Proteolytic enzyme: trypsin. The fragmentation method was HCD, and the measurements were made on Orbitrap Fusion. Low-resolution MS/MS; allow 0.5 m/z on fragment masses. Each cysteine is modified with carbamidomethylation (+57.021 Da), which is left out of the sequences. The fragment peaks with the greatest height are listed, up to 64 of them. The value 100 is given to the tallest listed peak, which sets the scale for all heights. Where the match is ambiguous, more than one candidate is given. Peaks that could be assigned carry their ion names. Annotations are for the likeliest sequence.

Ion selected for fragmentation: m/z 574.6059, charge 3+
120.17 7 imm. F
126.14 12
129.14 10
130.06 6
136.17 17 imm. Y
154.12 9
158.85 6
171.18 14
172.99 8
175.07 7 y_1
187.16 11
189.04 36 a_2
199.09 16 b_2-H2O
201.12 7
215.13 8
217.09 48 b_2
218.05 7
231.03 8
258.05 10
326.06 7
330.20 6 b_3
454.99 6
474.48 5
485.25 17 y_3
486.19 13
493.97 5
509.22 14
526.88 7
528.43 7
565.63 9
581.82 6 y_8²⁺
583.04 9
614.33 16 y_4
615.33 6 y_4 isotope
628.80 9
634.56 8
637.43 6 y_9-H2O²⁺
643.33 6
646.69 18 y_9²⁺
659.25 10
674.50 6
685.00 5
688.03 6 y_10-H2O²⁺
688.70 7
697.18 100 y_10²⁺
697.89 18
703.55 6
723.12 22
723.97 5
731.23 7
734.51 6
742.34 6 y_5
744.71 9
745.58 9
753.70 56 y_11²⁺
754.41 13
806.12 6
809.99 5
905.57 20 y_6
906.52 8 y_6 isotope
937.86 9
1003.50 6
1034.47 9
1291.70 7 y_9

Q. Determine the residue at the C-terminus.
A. Arginine, symbol R.

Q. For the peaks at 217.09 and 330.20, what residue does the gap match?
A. The gap equals 113.11 and corresponds to leucine or isoleucine (L/I), which has a residue mass of 113.08.

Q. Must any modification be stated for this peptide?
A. No modification to report.

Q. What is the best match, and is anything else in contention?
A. {"SEITEEQYKEFYR": "almost certain"}